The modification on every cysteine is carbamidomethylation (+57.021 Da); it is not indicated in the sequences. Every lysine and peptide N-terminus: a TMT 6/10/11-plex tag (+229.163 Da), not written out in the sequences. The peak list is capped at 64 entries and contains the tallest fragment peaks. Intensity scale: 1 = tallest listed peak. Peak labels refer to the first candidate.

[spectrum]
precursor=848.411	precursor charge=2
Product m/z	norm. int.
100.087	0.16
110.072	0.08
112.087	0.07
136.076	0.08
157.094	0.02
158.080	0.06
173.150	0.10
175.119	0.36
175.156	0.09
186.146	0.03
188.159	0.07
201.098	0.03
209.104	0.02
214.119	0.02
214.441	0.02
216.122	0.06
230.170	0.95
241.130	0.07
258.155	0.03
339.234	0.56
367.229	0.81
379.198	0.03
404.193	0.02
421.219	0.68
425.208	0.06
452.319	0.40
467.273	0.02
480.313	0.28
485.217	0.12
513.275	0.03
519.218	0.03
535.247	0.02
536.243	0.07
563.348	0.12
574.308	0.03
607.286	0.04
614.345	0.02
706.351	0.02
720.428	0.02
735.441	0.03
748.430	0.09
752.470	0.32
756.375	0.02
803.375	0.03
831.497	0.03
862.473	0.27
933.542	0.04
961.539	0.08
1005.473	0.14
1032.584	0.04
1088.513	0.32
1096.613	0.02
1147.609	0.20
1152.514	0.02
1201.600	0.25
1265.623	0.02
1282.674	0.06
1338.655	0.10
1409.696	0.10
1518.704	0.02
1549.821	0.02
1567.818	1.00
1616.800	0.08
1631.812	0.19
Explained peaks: 110.072 [imm H]; 112.087 [imm R-NH3]; 136.076 [imm Y]; 175.119 [y1]; 230.170 [intact tag]; 258.155 [y2-CH4SO]; 339.234 [a1]; 367.229 [b1]; 421.219 [y3-CH4SO]; 452.319 [a2]; 480.313 [b2]; 485.217 [y3]; 513.275 [b7++]; 536.243 [y4-CH4SO]; 563.348 [b3-CH4SO]; 607.286 [y5-CH4SO]; 706.351 [y6-CH4SO]; 748.430 [b5-CH4SO]; 862.473 [b6-CH4SO]; 961.539 [b7-CH4SO]; 1005.473 [y9-CH4SO]; 1032.584 [b8-CH4SO]; 1147.609 [b9-CH4SO]; 1152.514 [y10-CH4SO]
ID: HIM[+15.9949]GQNVADYM[+15.9949]R - 98%
Modified residues: oxidation on M3 and oxidation on M11
Chemical formula: C68[13C]4H115N20[15N]O22S2
Monoisotopic mass: 1694.8072 Da
Matched intensity: 60%
Bond coverage: 5 of 11
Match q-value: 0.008
From protein: Large ribosomal subunit protein uL18 (RPL5, P46777)
Residues: 198-209
Organism: Homo sapiens
Order not fixed by the main ion series: M3-V7, A8-D9, Y10-M11

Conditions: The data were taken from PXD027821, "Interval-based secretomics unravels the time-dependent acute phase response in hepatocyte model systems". Sample origin: Homo sapiens. The sample: material: secretome (cell culture supernatant). Proteins were subjected to digestion with trypsin. What were the spectra measured on? Q Exactive.